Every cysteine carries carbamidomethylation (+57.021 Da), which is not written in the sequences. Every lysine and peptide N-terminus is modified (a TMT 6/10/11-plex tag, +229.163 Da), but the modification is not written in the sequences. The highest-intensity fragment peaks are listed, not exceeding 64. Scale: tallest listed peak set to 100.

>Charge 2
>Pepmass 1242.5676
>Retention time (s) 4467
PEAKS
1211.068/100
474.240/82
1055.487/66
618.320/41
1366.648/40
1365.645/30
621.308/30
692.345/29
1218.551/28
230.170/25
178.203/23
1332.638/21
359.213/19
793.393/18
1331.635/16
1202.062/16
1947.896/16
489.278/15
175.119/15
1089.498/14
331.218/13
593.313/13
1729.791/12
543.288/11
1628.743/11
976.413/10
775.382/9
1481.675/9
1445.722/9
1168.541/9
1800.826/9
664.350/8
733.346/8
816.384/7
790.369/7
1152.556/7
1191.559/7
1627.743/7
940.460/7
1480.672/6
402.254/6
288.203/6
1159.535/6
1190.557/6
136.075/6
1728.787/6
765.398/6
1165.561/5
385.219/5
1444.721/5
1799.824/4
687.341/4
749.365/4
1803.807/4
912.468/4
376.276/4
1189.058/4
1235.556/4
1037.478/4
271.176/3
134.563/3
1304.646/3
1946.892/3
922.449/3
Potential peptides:
* EDFATFDYILCM[Oxidation]DESNLR, probability 99%
Modified residues: oxidation on M12; Theoretical neutral mass: 2483.1188 Da; Matched intensity: 72%; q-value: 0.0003; Protein: Low molecular weight phosphotyrosine protein phosphatase (Acp1, Q9D358); Location: 81-98; Measured neutral mass: 2483.121 Da; Residues whose order the peaks leave open: C11-M12, S15-N16
What each peak is:
ion	m/z
Imm-Y	136.075
y1	175.119
cleaved tag	230.170
y2-NH3	271.176
y2	288.203
a1	331.218
b1	359.213
y3-NH3	385.219
b2	474.240
y4	489.278
a3	593.313
y5	618.320
b3	621.308
a4	664.350
b4	692.345
y6	733.346
a5	765.398
b5-H2O	775.382
b5	793.393
y7-CH4SO	816.384
a6	912.468
b6-H2O	922.449
b6	940.460
y8-CH4SO	976.413
b7-H2O	1037.478
b7	1055.487
y9-CH4SO	1089.498
a8	1190.557
a8+i	1191.559
b8	1218.551
b9	1331.635
b9+i	1332.638
y11-CH4SO	1365.645
y11-CH4SO+i	1366.648
b10	1444.721
y12-CH4SO	1480.672
y12-CH4SO+i	1481.675
y13-CH4SO	1627.743
y13-CH4SO+i	1628.743
y14-CH4SO	1728.787
y15-CH4SO	1799.824
y15-CH4SO+i	1800.826
y16-CH4SO	1946.892

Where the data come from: The biological material was derived from Mus musculus. Conditions of this sample: run type: fraction series; material: liver; genotype: Hlcs floxed; time: 24 h fasted; tmt mix: eGFP-injected control and iCre-injected Hlcs liver knockout; fraction: 15. Proteolytic enzyme: trypsin. Acquisition details: instrument Orbitrap Fusion Lumos, fragmentation HCD.